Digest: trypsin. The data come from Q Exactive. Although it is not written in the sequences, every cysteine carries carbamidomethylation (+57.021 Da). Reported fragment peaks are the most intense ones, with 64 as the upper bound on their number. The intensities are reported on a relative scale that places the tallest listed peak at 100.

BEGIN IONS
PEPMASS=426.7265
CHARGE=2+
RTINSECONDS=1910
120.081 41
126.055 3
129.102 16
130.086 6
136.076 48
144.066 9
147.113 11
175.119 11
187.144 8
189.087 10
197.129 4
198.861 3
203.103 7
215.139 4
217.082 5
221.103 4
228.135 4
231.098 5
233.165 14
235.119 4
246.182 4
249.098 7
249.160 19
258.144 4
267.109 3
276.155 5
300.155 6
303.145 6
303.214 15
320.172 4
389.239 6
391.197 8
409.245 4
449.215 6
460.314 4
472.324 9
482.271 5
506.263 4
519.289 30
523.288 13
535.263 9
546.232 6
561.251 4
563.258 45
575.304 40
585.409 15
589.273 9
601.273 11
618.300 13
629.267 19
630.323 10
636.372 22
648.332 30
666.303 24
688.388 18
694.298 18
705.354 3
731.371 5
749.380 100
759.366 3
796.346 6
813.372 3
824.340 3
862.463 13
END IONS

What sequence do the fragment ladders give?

Precursor m/z 426.7265 at 2+ works out to 851.438 Da neutral mass.

y ladder (C-terminus first), start = water + proton (19.018):
y1 147.113: +128.095 = K
y2 246.182: +99.069 = V
y3 409.245: +163.063 = Y
y4 523.288: +114.043 = N
y5 636.372: +113.084 = L/I
Whole peptide (MH+) minus the last y ion: 216.07 = a gap that may be D + T, or E + S (this step gives no order)

Combined: [216.07 Da]LNYVK. These steps give only the mass of each gap. Any L could be I.

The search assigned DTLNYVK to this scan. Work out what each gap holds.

Gap 216.07 -> DT (216.075)
Its calculated mass is 851.439 Da, and the precursor gives 851.438.

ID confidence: 0.99
Fragment ions:
| m/z | ion |
|---|---|
| 129.10 | y1-H2O |
| 130.09 | y1-NH3 |
| 136.08 | Imm-Y |
| 147.11 | y1 |
| 189.09 | a2 |
| 217.08 | b2 |
| 246.18 | y2 |
| 409.25 | y3 |
| 506.26 | y4-NH3 |
| 523.29 | y4 |
| 636.37 | y5 |
Probably co-isolated: YRENMFITESEKR, 4+, precursor 426.46. Ions: y1 175.12, y2 303.21, b2 320.17, b3 449.22, y4 519.29, b4 563.26, y5 648.33, b5 694.30, y6 749.38, y7 862.46